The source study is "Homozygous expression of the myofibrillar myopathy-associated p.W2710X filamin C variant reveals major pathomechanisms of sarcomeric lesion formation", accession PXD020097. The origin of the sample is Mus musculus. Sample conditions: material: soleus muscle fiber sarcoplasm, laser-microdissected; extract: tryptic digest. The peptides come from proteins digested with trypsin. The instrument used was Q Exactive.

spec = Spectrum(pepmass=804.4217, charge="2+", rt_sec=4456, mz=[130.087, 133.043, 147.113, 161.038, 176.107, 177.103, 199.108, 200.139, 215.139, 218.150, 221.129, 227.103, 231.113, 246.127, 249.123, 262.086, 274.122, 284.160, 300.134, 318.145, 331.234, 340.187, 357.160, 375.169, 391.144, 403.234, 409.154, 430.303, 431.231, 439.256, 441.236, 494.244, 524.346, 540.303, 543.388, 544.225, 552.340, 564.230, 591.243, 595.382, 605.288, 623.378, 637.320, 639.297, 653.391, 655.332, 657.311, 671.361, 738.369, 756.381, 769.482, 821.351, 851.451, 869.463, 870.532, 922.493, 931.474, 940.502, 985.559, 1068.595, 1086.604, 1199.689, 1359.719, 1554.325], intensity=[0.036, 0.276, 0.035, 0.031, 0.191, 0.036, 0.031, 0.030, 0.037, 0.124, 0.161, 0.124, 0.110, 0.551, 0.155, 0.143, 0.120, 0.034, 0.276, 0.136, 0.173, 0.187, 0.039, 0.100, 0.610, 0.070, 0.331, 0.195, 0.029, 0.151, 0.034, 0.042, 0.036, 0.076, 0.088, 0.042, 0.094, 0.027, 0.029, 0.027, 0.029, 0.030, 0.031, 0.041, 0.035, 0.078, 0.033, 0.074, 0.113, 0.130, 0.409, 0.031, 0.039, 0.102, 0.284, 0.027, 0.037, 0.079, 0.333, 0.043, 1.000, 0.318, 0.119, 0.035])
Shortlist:
1. FTC[Carbamidomethyl]ITDTPEIVLAK: 0.99
Calculated mass: 1606.8276 Da | Precursor mass error: +0.7 ppm | Matched intensity: 78% | Bond coverage: 11 of 13 | Species: Mus musculus
Fragment annotation: 130.087 [y1-NH3+], 133.043 [imm C(cam)], 147.113 [y1+], 199.108 [internal TP], 200.139 [y2-H2O+], 215.139 [internal IT], 218.150 [y2+], 221.129 [a2+], 227.103 [internal PE], 231.113 [b2-H2O+], 246.127 [internal C[Carbamidomethyl]I-CO], 249.123 [b2+], 262.086 [internal TC[Carbamidomethyl]], 274.122 [internal C[Carbamidomethyl]I], 331.234 [y3+], 340.187 [internal PEI], 357.160 [internal TC[Carbamidomethyl]I-H2O], 375.169 [internal TC[Carbamidomethyl]I], 391.144 [b3-H2O+], 409.154 [b3+], 430.303 [y4+], 439.256 [internal PEIV], 441.236 [internal TPEI], 543.388 [y5+], 552.340 [internal PEIVL], 623.378 [internal PEIVLA], 671.361 [y12-H2O++], 769.482 [y7+], 821.351 [b7-H2O+], 870.532 [y8+], 985.559 [y9+], 1068.595 [y10-H2O+], 1086.604 [y10+], 1199.689 [y11+], 1359.719 [y12+]